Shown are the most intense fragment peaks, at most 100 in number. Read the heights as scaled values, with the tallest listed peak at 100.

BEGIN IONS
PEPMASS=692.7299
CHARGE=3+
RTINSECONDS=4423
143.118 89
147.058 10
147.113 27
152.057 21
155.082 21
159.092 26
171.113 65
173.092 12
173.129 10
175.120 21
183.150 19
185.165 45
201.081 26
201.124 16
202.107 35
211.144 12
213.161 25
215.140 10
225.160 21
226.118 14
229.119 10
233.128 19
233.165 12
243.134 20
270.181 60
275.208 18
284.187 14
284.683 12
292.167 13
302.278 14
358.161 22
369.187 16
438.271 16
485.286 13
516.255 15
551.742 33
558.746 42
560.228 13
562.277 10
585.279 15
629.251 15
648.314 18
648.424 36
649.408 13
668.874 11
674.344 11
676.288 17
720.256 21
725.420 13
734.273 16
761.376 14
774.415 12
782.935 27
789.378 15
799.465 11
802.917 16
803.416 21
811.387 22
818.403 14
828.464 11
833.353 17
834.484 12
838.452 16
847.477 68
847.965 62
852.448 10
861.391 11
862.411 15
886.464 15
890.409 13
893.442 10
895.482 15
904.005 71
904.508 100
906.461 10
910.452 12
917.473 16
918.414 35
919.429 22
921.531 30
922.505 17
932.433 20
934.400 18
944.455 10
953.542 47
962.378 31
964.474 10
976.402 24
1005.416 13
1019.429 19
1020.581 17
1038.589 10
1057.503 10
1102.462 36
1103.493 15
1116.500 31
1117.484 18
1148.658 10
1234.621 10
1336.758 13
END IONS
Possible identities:
1. GLVLEDLSTKVSWPLYKK, 99%
Modified residues: none; Molecular formula: C98H158N22O27; Theoretical neutral mass: 2075.1667 Da; Intensity explained: 36%; Bond coverage: 12 of 17; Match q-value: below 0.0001; Protein match: Eukaryotic initiation factor 2 alpha subunit (EIF2alpha, D7FRM5); Protein positions: 135-152; Measured neutral mass: 2075.168 Da; Residues whose order the peaks leave open: G1-L2, S8-K10, W13-L15
Fragment annotation:
| m/z | ion |
|---|---|
| 904.508 | y7-NH3 |
| 143.118 | a2 |
| 904.005 | y15²⁺ |
| 847.477 | y14²⁺ |
| 171.113 | b2 |
| 270.181 | b3 |
| 953.542 | y16²⁺ |
| 921.531 | y7 |
| 782.935 | y13²⁺ |
| 147.113 | y1 |
| 159.092 | imm W |
| 358.161 | LED internal |
| 275.208 | y2 |
| 1020.581 | y8 |
| 838.452 | y14-H2O²⁺ |
| 438.271 | y3 |
| 895.482 | y15-NH3²⁺ |
| 725.420 | y12²⁺ |
| 1336.758 | y11 |
| 834.484 | y6 |
| 774.415 | y13-NH3²⁺ |
| 668.874 | y11²⁺ |
| 1038.589 | b10-H2O |

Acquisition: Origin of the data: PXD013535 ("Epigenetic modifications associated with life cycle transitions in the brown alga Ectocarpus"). The sample material stems from Ectocarpus siliculosus. Recorded for this sample: strain: Ec32; material: histones from isolated nuclei; extract: acid-extracted histones, SDS-PAGE gel band, protease digest. The protease here was trypsin. For these measurements the instrument was Q Exactive HF-X and fragmentation was done by HCD.